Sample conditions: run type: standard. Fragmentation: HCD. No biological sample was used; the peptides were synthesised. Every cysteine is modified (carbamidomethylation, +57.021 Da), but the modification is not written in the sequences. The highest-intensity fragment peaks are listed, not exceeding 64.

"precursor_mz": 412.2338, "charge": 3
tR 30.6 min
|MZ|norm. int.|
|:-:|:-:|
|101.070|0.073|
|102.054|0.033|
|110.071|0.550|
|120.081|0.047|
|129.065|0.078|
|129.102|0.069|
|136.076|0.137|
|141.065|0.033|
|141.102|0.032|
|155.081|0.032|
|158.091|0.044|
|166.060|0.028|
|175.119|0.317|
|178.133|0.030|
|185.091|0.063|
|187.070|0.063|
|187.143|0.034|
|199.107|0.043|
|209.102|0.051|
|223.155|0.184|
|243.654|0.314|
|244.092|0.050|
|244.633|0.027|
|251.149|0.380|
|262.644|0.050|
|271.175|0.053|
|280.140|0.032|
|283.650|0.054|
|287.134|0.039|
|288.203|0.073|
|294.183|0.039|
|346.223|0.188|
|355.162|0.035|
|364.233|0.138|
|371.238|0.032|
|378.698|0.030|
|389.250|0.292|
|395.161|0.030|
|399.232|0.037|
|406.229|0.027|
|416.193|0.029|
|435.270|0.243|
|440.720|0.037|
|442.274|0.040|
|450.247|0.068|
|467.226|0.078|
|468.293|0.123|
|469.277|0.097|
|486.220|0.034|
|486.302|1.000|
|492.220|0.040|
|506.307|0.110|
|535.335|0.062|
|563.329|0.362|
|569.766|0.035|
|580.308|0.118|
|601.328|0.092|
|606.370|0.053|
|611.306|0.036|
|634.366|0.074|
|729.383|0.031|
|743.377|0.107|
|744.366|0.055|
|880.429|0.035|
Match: HLLAAGADPTLR (prob. 99%)
Mods: none
Molecular formula: C54H91N17O16
Monoisotopic mass: 1233.6830 Da
Share of listed intensity explained: 75%
Neutral mass: 1233.680 Da
Residues the ladder does not order: H1-L2
Fragment annotation: y1 at 175.119; y2 at 288.203; y3 at 389.250; y4 at 486.302; y4^2 at 243.654; y5 at 601.328; y7 at 729.383; b2 at 251.149; b3 at 364.233; b4 at 435.270; b5 at 506.307; b6 at 563.329; b7 at 634.366; y1-NH3 at 158.091; y2-NH3 at 271.175; y3-H2O at 371.238; y4-H2O at 468.293; y4-NH3 at 469.277; b3-H2O at 346.223; a2 at 223.155; a6 at 535.335; a7 at 606.370; precursor-H2O^3 at 406.229; internal-AG-CO at 101.070; internal-AG at 129.065; internal-AD at 187.070; internal-PT at 199.107; internal-GAD at 244.092; immonium H at 110.071